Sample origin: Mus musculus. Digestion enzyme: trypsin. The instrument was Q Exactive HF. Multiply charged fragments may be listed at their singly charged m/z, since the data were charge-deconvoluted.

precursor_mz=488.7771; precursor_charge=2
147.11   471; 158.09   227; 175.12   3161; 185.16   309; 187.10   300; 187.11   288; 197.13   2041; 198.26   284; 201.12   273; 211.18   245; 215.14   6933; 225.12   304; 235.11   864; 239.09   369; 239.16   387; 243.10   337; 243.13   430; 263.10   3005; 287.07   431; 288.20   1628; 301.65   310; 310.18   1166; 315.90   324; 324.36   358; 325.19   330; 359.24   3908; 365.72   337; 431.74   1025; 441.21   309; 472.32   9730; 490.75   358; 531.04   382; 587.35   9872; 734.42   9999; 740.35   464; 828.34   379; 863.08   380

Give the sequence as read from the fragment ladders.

Neutral mass 975.540 Da (precursor m/z 488.7771, 2+).

y ladder, read from the C-terminal end, beginning with water plus a proton (19.018):
y1 175.12: +156.10 = R
y2 288.20: +113.08 = L/I
y3 359.24: +71.04 = A
y4 472.32: +113.08 = L/I
y5 587.35: +115.03 = D
y6 734.42: +147.07 = F
End of the y ladder to MH+: 242.13 = a mass that would fit E + L/I, or K + N

Partial sequence: [242.13 Da]FDLALR. L = Leu or Ile.

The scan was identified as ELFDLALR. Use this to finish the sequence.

EL accounts for the 242.13 gap (calc. 242.127).
Whole peptide: calculated 975.539 Da, measured 975.540.

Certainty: firm
Ions assigned:
734.42	y(6)
587.35	y(5)
472.32	y(4)
215.14	a(2)
359.24	y(3)
175.12	y(1)
263.10	internal FD
288.20	y(2)
235.11	internal FD-CO
243.13	b(2)
225.12	b(2)-H2O
158.09	y(1)-NH3